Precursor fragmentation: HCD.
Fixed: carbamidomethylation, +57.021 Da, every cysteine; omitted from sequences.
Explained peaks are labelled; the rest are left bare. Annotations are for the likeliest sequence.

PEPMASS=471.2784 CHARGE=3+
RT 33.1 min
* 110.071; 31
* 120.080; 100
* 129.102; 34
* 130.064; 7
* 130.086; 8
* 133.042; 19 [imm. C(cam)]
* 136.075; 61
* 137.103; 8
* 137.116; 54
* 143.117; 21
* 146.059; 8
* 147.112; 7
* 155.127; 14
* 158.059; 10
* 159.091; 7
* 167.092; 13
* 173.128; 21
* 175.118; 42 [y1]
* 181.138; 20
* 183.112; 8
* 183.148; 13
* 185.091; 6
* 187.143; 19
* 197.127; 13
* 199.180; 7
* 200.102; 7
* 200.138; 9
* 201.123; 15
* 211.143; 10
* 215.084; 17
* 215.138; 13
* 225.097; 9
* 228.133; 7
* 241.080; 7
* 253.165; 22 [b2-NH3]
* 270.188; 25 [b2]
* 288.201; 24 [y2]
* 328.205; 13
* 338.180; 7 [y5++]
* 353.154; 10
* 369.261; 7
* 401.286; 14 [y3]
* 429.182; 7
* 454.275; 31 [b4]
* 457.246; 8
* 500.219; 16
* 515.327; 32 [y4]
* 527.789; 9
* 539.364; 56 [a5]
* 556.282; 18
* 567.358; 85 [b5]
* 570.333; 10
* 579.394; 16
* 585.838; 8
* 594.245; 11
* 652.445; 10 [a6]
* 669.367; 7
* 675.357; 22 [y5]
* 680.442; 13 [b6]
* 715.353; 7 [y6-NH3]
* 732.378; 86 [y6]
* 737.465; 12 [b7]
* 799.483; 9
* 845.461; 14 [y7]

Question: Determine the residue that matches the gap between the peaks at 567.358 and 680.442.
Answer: Difference 113.084, in line with leucine or isoleucine (L/I) (residue mass 113.084).

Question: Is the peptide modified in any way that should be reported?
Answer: No, none.

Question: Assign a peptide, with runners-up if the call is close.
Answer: IRPSILGCNILR
Confidence: 0.99